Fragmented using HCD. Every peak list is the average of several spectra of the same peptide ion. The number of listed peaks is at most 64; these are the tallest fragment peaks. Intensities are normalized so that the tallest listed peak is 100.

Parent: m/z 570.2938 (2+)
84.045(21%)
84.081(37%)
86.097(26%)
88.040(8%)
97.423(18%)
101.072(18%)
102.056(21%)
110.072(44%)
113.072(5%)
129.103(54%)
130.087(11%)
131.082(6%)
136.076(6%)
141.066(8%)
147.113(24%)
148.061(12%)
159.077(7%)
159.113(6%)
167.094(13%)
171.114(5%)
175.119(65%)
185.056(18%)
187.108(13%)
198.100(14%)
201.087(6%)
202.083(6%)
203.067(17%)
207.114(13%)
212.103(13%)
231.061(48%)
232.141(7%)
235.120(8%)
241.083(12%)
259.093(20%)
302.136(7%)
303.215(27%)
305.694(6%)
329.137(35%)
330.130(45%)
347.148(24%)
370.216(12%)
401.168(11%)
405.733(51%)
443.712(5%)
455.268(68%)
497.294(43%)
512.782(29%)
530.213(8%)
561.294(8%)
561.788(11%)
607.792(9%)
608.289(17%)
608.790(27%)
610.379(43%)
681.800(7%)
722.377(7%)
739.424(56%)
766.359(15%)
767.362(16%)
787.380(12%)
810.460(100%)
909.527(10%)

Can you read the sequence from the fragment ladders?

Precursor: m/z 570.2938; charge: 2+; neutral mass: 1138.573 Da.

We read the y series from the C-terminus, starting from water plus a proton (19.018):
y1 175.119: +156.101 = R
y2 303.215: +128.096 = K
y(n) 497.294: +194.079 = a gap (could be G + H, in either order)
y(n) 610.379: +113.085 = L/I
y(n) 739.424: +129.045 = E
y(n) 810.460: +71.036 = A
y(n) 909.527: +99.067 = V
From the last y ion to the intact peptide (MH+): 230.05 = a gap consistent with D + D

Starting from a proton (1.007), the b series reads from the N-terminus:
b2 231.061: +230.054 = a gap consistent with D + D
b3 330.130: +99.069 = V
b4 401.168: +71.038 = A
b5 530.213: +129.045 = E

From these steps alone: [230.054 Da]VAEL[194.079 Da]KR. Each L may be isoleucine.

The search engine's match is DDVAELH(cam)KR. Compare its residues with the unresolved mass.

Gap 230.054 -> DD (230.054)
Gap 194.079 -> H(cam) (194.080)
Peptide mass: 1138.573 Da (calculated).

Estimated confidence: 98%
Assigned peaks:
ion	m/z
E-H2O immonium	84.045
K-NH3 immonium	84.081
L/I immonium	86.097
a1	88.040
E immonium	102.056
H immonium	110.072
int VA	171.114
y1	175.119
int AE	201.087
a2	203.067
b2	231.061
a3	302.136
y2	303.215
y4^2	305.694
b3	330.130
y5^2	370.216
b4	401.168
y6^2	405.733
y7^2	455.268
y3	497.294
y8^2	512.782
b5	530.213
prec-H2O^2	561.294
prec-H2O^2+i	561.788
y4	610.379
y5	739.424
y6	810.460
y7	909.527